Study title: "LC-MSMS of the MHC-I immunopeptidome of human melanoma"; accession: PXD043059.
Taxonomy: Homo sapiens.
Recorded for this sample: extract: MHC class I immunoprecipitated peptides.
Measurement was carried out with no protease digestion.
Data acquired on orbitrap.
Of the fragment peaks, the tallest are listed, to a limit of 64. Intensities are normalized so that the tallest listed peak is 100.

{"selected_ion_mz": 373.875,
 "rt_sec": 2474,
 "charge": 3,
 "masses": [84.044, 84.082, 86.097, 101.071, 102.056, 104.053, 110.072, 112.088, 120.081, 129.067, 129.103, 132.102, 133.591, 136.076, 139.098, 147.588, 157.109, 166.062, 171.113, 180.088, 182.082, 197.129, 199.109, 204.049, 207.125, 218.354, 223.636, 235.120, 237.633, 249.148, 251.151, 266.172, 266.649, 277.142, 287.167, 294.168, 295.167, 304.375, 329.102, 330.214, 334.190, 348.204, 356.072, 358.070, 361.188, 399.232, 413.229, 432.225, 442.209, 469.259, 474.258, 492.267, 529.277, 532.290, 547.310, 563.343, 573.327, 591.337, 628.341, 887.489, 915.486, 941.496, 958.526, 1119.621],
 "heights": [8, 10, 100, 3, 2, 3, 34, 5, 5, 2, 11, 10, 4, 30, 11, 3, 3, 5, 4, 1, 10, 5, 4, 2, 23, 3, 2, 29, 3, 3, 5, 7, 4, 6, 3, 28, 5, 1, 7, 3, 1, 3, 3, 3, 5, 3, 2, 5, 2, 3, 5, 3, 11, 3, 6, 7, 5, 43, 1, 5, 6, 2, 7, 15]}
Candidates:
  RHPTVPHLY: 99%
Mods: none | Chemical formula: C52H78N16O12 | Calculated monoisotopic mass: 1118.5985 Da | Explained intensity: 71% | Protein: Abnormal spindle-like microcephaly-associated protein (ASPM, Q8IZT6) | Protein's organism: Homo sapiens
Labelled peaks:
86.097 → L/I immonium
110.072 → H immonium
112.088 → R-NH3 immonium
136.076 → Y immonium
147.588 → b2++
171.113 → int PT-CO
182.082 → y1
197.129 → int VP
199.109 → int PT
207.125 → int HP-CO
235.120 → int HP
237.633 → b4-H2O++
251.151 → int HL
266.172 → a2
277.142 → b2-NH3
287.167 → b5-H2O++
294.168 → b2
295.167 → y2
334.190 → int VPH
348.204 → int PHL
413.229 → b7++
432.225 → y3
474.258 → b4-H2O
492.267 → b4
529.277 → y4
532.290 → int PTVPH
563.343 → a5
573.327 → b5-H2O
591.337 → b5
628.341 → y5